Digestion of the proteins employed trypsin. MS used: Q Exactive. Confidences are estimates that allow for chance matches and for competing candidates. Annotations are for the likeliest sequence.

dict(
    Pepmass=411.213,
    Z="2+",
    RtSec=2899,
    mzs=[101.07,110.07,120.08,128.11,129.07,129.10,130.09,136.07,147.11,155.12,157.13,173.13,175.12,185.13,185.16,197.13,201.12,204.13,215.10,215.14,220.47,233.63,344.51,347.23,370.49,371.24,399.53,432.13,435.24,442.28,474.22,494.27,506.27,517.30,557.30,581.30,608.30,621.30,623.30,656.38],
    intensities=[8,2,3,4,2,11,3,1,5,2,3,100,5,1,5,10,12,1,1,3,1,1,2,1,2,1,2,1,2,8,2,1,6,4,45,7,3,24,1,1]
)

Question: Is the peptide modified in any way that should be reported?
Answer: Yes; oxidation on M6.

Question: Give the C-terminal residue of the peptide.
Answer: That is arginine (R).

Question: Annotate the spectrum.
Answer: y1+ at 175.12, y3+ at 435.24, y4+ at 506.27, y5+ at 621.30, b2+ at 201.12, y3-CH4SO+ at 371.24, y4-CH4SO+ at 442.28, y5-CH4SO+ at 557.30, y6-CH4SO+ at 656.38, a2+ at 173.13, internal AL-CO at 157.13, internal AL at 185.13, internal VD at 215.10

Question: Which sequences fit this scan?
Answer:
- TVDALM[+15.9949]R	99%

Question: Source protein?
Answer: Small ribosomal subunit protein uS10 (rpsJ, P0A7R7, Escherichia coli), residues 83 to 89.